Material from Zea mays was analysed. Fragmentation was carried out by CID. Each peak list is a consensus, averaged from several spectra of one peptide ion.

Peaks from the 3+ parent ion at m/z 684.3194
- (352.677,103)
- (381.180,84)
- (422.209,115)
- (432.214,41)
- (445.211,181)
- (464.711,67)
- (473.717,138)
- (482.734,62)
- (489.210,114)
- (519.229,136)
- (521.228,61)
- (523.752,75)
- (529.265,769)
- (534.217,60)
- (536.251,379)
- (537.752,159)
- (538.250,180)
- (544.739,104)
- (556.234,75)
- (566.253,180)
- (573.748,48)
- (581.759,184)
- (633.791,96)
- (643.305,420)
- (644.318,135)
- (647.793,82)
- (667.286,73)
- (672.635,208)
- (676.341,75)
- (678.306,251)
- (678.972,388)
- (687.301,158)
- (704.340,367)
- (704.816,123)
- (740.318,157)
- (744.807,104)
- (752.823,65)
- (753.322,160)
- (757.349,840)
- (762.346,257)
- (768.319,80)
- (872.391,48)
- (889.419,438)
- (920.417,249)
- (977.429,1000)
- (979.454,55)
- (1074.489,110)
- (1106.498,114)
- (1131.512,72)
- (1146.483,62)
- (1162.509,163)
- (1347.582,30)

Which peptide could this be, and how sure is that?
QGHVNPAGQGQGYNNPQER (98%)

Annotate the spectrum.
- 352.677: b7²⁺
- 381.180: b8²⁺
- 422.209: b4
- 432.214: y3
- 445.211: b9²⁺
- 464.711: b10-H2O²⁺
- 473.717: b10²⁺
- 489.210: y8²⁺
- 519.229: b5-NH3
- 529.265: y4
- 536.251: b5
- 537.752: b11²⁺
- 538.250: b11²⁺ M+1
- 544.739: y9-NH3²⁺
- 566.253: b12²⁺
- 581.759: y10²⁺
- 643.305: y5
- 644.318: y5 M+1
- 647.793: b13²⁺
- 676.341: a7
- 678.306: parent-H2O³⁺
- 687.301: b7-NH3
- 704.340: b7
- 704.816: b14²⁺
- 740.318: y6-NH3
- 752.823: b15-H2O²⁺
- 753.322: b15-NH3²⁺
- 757.349: y6
- 872.391: b9-NH3
- 889.419: b9
- 920.417: y7
- 977.429: y8
- 1074.489: b11
- 1131.512: b12
- 1162.509: y10
- 1347.582: y12

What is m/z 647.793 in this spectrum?
Identity of m/z 647.793: b13²⁺ - the first 13 residues (QGHVNPAGQGQGY), charge 2+.

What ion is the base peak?
The identity of the m/z 977.429 peak is y8: the last 8 residues (GYNNPQER), charge 1+.

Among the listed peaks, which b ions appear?
b4, b5, b7, b8, b9, b10, b11, b12, b13 and b14.

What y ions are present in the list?
y3, y4, y5, y6, y7, y8, y10 and y12.